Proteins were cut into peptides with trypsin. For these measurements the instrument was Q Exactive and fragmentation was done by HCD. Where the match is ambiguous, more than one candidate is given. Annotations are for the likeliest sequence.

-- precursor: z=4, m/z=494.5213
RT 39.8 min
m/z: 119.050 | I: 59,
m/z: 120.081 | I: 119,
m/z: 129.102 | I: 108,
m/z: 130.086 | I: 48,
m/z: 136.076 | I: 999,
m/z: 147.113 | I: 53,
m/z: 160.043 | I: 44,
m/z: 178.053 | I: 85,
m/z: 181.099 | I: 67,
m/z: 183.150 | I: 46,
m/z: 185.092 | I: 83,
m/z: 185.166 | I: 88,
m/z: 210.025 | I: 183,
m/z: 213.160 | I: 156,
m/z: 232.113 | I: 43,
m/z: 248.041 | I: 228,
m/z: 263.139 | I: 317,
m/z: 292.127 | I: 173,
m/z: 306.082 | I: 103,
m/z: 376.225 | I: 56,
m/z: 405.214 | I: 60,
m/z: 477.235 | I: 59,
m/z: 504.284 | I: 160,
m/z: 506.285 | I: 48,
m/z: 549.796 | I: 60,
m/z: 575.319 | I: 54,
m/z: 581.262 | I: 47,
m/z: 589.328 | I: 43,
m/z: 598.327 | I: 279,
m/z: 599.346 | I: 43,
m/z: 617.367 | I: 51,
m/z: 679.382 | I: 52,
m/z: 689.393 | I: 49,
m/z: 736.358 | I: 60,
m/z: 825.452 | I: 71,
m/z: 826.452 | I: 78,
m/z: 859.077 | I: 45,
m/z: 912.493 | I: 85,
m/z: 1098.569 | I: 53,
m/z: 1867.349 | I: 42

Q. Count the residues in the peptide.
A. The peptide has 17 residues.

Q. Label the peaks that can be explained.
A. 147.113 is y1 +K; 575.319 is y5; 825.452 is y7 +HL; 912.493 is y8 +S; 506.285 is y9^2 +V; 549.796 is y10^2 +S; 598.327 is y11^2 +P; 213.160 is b2 +IV; 376.225 is b3 +Y; 504.284 is b4 +Q; 617.367 is b5 +I; 129.102 is y1-18; 130.086 is y1-17; 589.328 is y11-18^2; 599.346 is b5-18; 185.166 is a2; 185.092 is PS internal; 263.139 is VY internal; 292.127 is YQ internal; 405.214 is YQI internal; 136.076 is immonium Y

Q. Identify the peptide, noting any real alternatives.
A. IVYQIYPSVSHLDQGKK [99%]